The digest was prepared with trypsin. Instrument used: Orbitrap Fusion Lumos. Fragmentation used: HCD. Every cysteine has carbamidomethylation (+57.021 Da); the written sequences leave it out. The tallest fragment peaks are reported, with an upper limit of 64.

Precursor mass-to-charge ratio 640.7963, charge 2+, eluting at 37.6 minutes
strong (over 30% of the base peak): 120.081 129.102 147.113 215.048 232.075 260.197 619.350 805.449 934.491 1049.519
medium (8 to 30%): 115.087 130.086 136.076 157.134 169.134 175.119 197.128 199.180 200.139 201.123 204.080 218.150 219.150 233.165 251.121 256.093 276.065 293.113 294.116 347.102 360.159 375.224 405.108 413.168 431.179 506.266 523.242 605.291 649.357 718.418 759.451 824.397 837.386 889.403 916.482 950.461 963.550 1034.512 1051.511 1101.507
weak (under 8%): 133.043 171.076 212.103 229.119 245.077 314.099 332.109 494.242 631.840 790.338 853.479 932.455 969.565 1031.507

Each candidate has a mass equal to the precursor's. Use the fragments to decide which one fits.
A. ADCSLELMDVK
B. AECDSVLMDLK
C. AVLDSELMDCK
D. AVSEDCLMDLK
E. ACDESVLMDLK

ACDESVLMDLK, choice E. Matching the b and y ions to the spectrum gives 3 for A, 7 for B, 1 for C, 5 for D and 11 for E.

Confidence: 99%
Marked peaks:
  129.10 y1-H2O+
  130.09 y1-NH3+
  133.04 imm(C(cam))
  147.11 y1+
  201.12 int DL-CO
  204.08 a2+
  229.12 int DL
  232.08 b2+
  245.08 int DE
  260.20 y2+
  276.07 int CD
  314.10 int DES-H2O
  332.11 int DES
  347.10 b3+
  360.16 int LMD
  375.22 y3+
  405.11 int CDE
  431.18 int DESV
  506.27 y4+
  619.35 y5+
  718.42 y6+
  805.45 y7+
  916.48 y8-H2O+
  934.49 y8+
  1031.51 y9-H2O+
  1049.52 y9+